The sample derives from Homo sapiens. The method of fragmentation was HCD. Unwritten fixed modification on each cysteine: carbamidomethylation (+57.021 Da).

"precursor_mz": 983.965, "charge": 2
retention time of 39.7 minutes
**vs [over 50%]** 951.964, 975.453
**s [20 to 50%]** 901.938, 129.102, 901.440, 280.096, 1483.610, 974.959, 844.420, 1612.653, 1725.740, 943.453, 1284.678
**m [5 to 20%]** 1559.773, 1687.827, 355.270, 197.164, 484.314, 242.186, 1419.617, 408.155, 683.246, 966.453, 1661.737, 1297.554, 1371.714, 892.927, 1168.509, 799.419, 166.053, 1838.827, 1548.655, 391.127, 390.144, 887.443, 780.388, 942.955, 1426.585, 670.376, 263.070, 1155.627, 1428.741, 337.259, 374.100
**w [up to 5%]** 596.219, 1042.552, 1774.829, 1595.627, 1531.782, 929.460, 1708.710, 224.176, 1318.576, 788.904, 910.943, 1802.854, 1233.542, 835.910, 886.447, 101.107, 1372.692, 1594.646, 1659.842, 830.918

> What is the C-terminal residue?
That is methionine (M).

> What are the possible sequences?
KLLEGEESRLESGMQNM(+15.99) [99%]

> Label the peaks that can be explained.
a1 at 101.107, y1 at 166.053, b2-H2O at 224.176, b2 at 242.186, y2-NH3 at 263.070, y2 at 280.096, b3-H2O at 337.259, b3 at 355.270, y3-H2O at 390.144, y3-NH3 at 391.127, y3 at 408.155, b4 at 484.314, y5 at 596.219, b6 at 670.376, y6 at 683.246, b14^2 at 780.388, b7 at 799.419, b15-NH3^2 at 835.910, b15^2 at 844.420, b8 at 886.447, b16-NH3^2 at 892.927, b16^2 at 901.440, b16^2 isotope at 901.938, parent-CH4SO^2 at 951.964, parent-H2O^2 at 974.959, parent-NH3^2 at 975.453, b9 at 1042.552, b10 at 1155.627, y10 at 1168.509, b11 at 1284.678, y11 at 1297.554, b12 at 1371.714, y13-CH4SO at 1419.617, y12 at 1426.585, b13 at 1428.741, y13 at 1483.610, a14 at 1531.782, y14-CH4SO at 1548.655, b14 at 1559.773, y14-H2O at 1594.646, y14-NH3 at 1595.627, y14 at 1612.653, a15 at 1659.842, y15-CH4SO at 1661.737, b15 at 1687.827, y15-NH3 at 1708.710, y15 at 1725.740, y16-CH4SO at 1774.829, y16 at 1838.827

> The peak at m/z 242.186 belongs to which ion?
mz=242.186; ion=b2; description=the first 2 residues (KL), charge 1+